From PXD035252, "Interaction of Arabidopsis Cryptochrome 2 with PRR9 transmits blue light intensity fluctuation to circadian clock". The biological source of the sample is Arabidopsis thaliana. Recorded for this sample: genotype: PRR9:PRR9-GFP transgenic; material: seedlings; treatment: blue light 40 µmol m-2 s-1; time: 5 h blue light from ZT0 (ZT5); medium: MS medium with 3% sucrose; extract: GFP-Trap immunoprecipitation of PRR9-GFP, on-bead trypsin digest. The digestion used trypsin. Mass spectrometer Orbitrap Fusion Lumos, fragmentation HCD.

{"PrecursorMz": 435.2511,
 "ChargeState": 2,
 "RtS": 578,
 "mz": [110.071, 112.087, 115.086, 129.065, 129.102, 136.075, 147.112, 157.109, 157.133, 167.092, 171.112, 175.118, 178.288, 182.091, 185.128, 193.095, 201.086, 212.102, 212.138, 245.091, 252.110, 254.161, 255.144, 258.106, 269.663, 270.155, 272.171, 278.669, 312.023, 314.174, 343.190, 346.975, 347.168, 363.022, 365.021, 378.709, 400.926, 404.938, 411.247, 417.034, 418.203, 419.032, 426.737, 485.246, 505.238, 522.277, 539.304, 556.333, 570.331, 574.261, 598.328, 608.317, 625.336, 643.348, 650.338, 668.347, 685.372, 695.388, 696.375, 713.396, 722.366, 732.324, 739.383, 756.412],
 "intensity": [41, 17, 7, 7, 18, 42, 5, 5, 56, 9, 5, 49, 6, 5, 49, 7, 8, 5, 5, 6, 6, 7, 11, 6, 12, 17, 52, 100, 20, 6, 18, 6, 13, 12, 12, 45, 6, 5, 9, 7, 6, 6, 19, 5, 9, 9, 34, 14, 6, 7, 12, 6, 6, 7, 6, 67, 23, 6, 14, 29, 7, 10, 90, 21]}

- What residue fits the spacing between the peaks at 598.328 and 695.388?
  Between the peaks lies a gap of 97.060, matching proline (P), for which the residue mass is 97.053.

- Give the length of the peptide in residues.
  7 residues.

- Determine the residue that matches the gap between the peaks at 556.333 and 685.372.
  The difference is 129.039, which corresponds to glutamate (E), residue mass 129.043.

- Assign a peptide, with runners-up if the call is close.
  1) LAEQRPR | firm

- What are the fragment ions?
  112.087 -> imm(R-NH3) | 157.109 -> y1-H2O | 157.133 -> a2 | 175.118 -> y1 | 185.128 -> b2 | 201.086 -> int. AE | 254.161 -> y2-H2O | 255.144 -> y2-NH3 | 258.106 -> int. EQ | 270.155 -> y4-NH3 2+ | 272.171 -> y2 | 278.669 -> y4 2+ | 314.174 -> b3 | 343.190 -> y5 2+ | 378.709 -> y6 2+ | 411.247 -> y3-NH3 | 426.737 -> parent-NH3 2+ | 485.246 -> int. AEQR | 539.304 -> y4-NH3 | 556.333 -> y4 | 570.331 -> a5 | 598.328 -> b5 | 668.347 -> y5-NH3 | 685.372 -> y5 | 695.388 -> b6 | 739.383 -> y6-NH3 | 756.412 -> y6

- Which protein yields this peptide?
  Two-component response regulator-like APRR5 (APRR5, Q6LA42), residues 537 to 543; it is shared, with other genes numbering 16.

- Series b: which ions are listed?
  b2, b3, b5 and b6.

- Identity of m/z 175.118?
  What appears at m/z 175.118 is y1, namely the last residue (R), charge 1+.

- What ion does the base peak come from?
  The signal at m/z 278.669 corresponds to y4 2+, namely the last 4 residues (QRPR), charge 2+.